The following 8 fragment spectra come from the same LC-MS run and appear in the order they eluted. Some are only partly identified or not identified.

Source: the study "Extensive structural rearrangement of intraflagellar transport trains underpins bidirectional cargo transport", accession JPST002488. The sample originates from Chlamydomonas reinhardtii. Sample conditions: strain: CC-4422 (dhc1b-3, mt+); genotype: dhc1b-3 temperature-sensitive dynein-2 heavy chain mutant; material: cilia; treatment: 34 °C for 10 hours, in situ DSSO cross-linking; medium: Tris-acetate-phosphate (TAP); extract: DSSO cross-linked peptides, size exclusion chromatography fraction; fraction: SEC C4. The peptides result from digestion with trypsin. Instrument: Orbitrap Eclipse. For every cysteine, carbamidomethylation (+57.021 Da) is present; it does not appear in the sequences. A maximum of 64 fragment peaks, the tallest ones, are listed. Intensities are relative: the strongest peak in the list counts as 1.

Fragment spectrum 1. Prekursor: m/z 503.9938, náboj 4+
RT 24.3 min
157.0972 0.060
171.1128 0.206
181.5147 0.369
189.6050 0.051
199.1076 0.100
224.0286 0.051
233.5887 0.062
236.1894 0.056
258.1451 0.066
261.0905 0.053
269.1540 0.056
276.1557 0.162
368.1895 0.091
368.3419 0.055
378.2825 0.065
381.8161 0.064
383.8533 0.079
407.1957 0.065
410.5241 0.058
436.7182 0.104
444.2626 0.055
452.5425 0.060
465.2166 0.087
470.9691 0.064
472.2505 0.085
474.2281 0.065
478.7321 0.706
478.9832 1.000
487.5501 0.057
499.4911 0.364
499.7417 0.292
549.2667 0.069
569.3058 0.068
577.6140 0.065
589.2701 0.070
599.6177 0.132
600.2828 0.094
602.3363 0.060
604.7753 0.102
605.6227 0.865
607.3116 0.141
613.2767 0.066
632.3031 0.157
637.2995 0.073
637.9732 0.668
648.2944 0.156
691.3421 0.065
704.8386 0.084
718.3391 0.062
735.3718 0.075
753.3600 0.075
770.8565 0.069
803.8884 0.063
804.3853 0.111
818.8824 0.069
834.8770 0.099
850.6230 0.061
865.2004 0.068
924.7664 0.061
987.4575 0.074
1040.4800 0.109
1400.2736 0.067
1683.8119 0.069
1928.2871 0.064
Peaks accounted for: 276.16: y2, 407.20: y3, 607.31: y5, 735.37: y6, 368.19: y6++, 436.72: y7++, 987.46: y8, 605.62: y15+++, 637.97: y16+++, 478.73: y16++++, 199.11: b2, 803.89: b14++, 718.34: y6-NH3, 171.11: a2, 258.15: a3, 499.49: prec-H2O++++, 499.74: prec-NH3++++, 472.25: int. SLRD, 569.31: int. PSLRD, 478.98: y16++++ isotope, 804.39: b14++ isotope
Best hit: TPSLRDQPMDHQSLMEK
Probability: 99%
PTMs: none | Calculated monoisotopic mass: 2011.9455 Da | Cleavages seen: 8 of 16 | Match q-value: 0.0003

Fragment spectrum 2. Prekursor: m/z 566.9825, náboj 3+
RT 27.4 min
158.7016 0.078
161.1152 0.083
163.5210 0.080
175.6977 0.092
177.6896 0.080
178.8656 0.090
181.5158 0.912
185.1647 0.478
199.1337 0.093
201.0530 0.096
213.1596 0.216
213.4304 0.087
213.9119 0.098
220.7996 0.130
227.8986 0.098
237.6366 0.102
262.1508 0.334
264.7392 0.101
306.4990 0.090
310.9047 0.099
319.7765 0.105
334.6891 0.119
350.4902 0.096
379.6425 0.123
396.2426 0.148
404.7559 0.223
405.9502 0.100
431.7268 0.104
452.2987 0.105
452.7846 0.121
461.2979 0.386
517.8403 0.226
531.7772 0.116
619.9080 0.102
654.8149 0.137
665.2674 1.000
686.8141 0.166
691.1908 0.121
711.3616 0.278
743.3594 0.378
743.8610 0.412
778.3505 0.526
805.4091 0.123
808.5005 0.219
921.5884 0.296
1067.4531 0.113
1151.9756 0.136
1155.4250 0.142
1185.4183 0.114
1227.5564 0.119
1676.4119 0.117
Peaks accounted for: 262.15: y2, 665.27: y6, 778.35: y7, 808.50: b8, 404.76: b8++, 921.59: b9, 461.30: b9++, 517.84: b10++, 396.24: b8-NH3++, 452.78: b9-NH3++
Best hit: AKQKPLAAILGCADSR
Probability: 90%
PTMs: only the fixed ones | Calculated monoisotopic mass: 1697.9247 Da | Cleavages seen: 4 of 15 | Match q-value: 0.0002 | Protein: Carbonic anhydrase (Cah6, Q6S7R9) | Protein positions: 92-107 | Species: Chlamydomonas reinhardtii

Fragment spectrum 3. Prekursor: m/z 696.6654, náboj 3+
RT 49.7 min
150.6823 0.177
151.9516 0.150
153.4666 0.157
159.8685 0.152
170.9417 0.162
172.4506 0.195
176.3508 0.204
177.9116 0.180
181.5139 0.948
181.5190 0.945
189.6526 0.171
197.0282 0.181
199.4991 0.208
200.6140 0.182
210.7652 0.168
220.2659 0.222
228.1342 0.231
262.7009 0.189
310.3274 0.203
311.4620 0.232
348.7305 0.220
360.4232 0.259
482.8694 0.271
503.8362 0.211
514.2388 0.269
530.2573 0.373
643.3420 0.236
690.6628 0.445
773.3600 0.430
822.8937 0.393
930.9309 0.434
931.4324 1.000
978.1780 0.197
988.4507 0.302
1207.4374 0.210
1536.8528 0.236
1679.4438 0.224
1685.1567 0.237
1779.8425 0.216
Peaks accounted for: 530.26: y5, 643.34: y6, 773.36: y14++, 822.89: y15++, 930.93: y17++, 228.13: b2, 690.66: prec-H2O+++
Best hit: LNSEVAAWMRGDDIPDGNK
Probability: 90%
PTMs: none | Calculated monoisotopic mass: 2086.9742 Da | Cleavages seen: 5 of 18 | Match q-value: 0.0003 | Protein: Calcineurin-like phosphoesterase domain-containing protein (CHLRE_03g185200v5, A8IRJ2) | Protein positions: 271-289 | Species: Chlamydomonas reinhardtii

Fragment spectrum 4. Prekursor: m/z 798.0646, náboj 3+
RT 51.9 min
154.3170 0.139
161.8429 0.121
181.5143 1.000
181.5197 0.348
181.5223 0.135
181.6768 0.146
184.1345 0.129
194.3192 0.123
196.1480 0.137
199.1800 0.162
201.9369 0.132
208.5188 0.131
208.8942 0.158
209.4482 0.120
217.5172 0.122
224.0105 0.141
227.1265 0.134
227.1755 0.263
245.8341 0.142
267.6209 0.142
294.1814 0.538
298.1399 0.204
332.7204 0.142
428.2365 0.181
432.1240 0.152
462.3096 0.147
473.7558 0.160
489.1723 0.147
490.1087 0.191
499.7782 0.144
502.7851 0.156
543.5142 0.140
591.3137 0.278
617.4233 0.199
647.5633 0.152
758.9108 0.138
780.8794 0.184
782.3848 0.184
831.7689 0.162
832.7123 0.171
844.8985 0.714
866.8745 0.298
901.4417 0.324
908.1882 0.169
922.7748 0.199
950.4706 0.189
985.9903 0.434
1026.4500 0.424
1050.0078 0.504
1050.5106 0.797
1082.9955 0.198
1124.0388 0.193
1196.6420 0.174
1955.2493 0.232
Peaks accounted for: 294.18: y2, 591.31: y5, 782.38: b6, 844.90: b13++, 901.44: b14++, 1050.01: b17++, 298.14: int. PAE, 1050.51: b17++ isotope
Best hit: RIYFSDRLYSEEELPAEFK
Probability: 60%
Close rivals: anything else 40%

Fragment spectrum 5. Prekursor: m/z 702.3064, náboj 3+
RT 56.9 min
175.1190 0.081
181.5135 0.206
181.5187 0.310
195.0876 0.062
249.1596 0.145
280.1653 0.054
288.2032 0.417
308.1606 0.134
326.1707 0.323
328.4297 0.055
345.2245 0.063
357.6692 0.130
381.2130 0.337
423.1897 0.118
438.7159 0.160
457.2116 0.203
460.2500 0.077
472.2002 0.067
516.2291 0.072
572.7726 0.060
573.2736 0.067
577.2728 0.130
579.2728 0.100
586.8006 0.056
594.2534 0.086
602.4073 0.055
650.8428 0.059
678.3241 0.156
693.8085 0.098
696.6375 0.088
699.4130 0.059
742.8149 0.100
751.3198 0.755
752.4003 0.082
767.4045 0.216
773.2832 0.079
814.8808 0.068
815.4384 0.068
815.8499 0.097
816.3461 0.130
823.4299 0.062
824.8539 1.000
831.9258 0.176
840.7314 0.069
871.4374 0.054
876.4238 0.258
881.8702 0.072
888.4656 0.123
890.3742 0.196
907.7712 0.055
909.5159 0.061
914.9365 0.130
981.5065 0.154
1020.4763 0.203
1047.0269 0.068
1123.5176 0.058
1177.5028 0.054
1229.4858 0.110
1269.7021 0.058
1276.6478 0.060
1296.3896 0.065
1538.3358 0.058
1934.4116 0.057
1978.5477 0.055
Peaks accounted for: 175.12: y1, 345.22: y3, 460.25: y4, 678.32: y6, 876.42: y8, 438.72: y8++, 1020.48: y10, 579.27: y11++, 693.81: y13++, 751.32: y14++, 824.85: y15++, 890.37: y16++, 326.17: b3, 457.21: b4, 1229.49: b11, 815.85: y15-H2O++, 816.35: y15-NH3++, 308.16: b3-H2O, 696.64: prec-NH3+++, 195.09: int. HG
Best hit: (-17.03)-QTLMFDDNHGSPTSMDVAR
Probability: 99%
PTMs: cyclisation to pyroglutamate on the N-terminus | Calculated monoisotopic mass: 2103.8990 Da | Cleavages seen: 11 of 18 | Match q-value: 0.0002

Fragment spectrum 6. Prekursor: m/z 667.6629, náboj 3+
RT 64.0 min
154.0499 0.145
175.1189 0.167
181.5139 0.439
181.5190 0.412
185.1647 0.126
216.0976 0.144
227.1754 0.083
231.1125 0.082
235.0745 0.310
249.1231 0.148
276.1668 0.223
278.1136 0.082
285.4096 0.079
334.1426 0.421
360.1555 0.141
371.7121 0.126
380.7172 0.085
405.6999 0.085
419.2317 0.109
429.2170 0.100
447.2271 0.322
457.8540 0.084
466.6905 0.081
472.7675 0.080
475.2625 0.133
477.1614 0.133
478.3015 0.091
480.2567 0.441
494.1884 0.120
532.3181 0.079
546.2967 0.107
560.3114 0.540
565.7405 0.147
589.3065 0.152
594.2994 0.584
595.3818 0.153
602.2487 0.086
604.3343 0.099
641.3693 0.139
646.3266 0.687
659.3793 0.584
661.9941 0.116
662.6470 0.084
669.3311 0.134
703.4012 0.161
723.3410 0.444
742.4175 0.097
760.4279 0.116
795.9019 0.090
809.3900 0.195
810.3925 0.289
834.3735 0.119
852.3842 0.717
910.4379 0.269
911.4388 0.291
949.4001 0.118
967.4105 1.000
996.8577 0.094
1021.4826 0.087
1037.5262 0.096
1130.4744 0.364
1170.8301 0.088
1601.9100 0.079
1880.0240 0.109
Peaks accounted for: 175.12: y1, 475.26: y5, 589.31: y6, 646.33: y7, 809.39: y8, 910.44: y9, 249.12: b2, 604.33: b5, 703.40: b6, 231.11: b2-H2O, 360.16: b3-H2O, 661.99: prec-NH3+++, 911.44: y9 isotope
Best hit: FTELLVEMQTYGNGGSVR
Probability: 99%
PTMs: none | Calculated monoisotopic mass: 1999.9673 Da | Cleavages seen: 9 of 17 | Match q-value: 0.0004 | Protein: Uncharacterized protein (CHLRE_09g401650v5, A8J1I7) | Protein positions: 139-156 | Species: Chlamydomonas reinhardtii

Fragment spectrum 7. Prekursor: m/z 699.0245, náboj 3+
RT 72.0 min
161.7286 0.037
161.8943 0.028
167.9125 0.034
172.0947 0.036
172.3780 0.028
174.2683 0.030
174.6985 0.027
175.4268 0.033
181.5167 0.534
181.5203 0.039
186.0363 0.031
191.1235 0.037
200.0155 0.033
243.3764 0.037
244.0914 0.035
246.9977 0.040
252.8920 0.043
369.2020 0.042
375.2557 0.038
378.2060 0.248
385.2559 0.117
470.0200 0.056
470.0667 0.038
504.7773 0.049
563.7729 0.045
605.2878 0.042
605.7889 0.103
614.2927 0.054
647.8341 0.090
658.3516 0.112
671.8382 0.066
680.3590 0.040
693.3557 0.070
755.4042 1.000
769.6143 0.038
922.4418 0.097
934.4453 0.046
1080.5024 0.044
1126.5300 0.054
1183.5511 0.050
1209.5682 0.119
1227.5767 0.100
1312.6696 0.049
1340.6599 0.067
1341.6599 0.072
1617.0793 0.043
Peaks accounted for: 385.26: y3, 658.35: y6, 755.40: y7, 378.21: y7++, 922.44: b7, 1126.53: b9, 563.77: b9++, 1227.58: b10, 614.29: b10++, 1340.66: b11, 369.20: y7-H2O++, 504.78: y10-H2O++, 1209.57: b10-H2O, 605.29: b10-H2O++, 1312.67: a11, 693.36: prec-NH3+++, 244.09: int. DQ, 1341.66: b11 isotope
Best hit: FRIFDQDFGTLPGTDLPR
Probability: 90%
PTMs: none | Calculated monoisotopic mass: 2094.0534 Da | Cleavages seen: 6 of 17 | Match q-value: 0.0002

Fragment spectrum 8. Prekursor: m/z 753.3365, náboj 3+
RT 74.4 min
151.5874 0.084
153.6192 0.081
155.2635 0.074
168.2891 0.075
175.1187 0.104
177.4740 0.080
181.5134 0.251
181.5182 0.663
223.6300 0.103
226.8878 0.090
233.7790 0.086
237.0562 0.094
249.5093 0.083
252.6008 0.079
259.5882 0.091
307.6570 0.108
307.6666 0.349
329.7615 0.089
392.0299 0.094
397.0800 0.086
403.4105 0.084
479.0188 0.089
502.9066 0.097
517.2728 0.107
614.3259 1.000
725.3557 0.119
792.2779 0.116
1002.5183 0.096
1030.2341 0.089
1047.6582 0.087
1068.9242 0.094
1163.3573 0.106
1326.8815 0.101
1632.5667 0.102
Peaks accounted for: 175.12: y1, 517.27: y5, 614.33: y6, 307.67: y6++, 725.36: y13++, 792.28: b7-NH3
Best hit: FNSGCGWPAFYDEIPGAVDR
Probability: 60%
Close rivals: anything else 40%